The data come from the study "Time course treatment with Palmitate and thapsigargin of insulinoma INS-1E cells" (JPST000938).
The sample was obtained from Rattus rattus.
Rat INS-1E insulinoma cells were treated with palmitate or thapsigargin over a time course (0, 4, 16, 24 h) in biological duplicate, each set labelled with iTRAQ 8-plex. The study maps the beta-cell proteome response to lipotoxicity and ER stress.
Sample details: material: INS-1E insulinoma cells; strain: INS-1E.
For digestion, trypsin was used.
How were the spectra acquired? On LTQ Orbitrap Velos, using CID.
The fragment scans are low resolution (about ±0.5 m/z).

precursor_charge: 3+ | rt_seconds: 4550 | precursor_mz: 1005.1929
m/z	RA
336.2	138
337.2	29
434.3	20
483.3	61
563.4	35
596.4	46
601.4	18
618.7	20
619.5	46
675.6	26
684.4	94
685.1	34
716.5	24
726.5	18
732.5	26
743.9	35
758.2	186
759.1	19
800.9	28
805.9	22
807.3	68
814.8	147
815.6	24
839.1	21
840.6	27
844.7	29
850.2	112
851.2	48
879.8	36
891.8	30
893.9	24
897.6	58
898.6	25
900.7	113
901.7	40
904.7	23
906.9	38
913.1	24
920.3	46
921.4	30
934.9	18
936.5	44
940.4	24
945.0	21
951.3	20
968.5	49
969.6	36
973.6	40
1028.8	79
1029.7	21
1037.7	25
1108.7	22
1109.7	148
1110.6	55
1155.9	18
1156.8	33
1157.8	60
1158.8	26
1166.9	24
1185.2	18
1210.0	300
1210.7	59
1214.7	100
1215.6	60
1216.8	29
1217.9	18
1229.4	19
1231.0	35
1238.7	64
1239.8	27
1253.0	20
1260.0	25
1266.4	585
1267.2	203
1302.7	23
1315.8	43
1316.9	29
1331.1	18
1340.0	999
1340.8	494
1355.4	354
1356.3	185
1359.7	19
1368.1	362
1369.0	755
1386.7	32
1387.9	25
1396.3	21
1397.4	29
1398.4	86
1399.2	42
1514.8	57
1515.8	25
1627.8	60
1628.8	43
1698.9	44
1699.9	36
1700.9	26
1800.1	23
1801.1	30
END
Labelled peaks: 336.2 -> y3, 434.3 -> b1, 483.3 -> y4, 563.4 -> b2, 596.4 -> y5, 684.4 -> b9++, 726.5 -> b3, 758.2 -> b10++, 814.8 -> b11++, 840.6 -> b4, 850.2 -> b12++, 897.6 -> b5, 898.6 -> b5 M+1, 900.7 -> b13++, 1028.8 -> y6, 1029.7 -> y6 M+1, 1109.7 -> b7, 1110.6 -> b7 M+1, 1157.8 -> y7, 1158.8 -> y7 M+1, 1210.0 -> b16++, 1214.7 -> y8, 1215.6 -> y8 M+1, 1238.7 -> b8, 1239.8 -> b8 M+1, 1266.4 -> b17++, 1315.8 -> y9, 1316.9 -> y9 M+1, 1340.0 -> b18++, 1368.1 -> b19++, 1386.7 -> y10, 1387.9 -> y10 M+1, 1514.8 -> b10, 1515.8 -> b10 M+1, 1627.8 -> b11, 1628.8 -> b11 M+1, 1698.9 -> b12, 1699.9 -> b12 M+1, 1800.1 -> b13, 1801.1 -> b13 M+1
Peptide call: [iTRAQ8plex]-EEYNGVIEEFLATGEK[iTRAQ8plex]LFGPY
How sure: 99%
PTMs: an iTRAQ 8-plex tag on the N-terminus and an iTRAQ 8-plex tag on K16; Elemental formula: C126[13C]14H209N29[15N]2O42; Matched intensity: 55%; Termini: one end was not made by the enzyme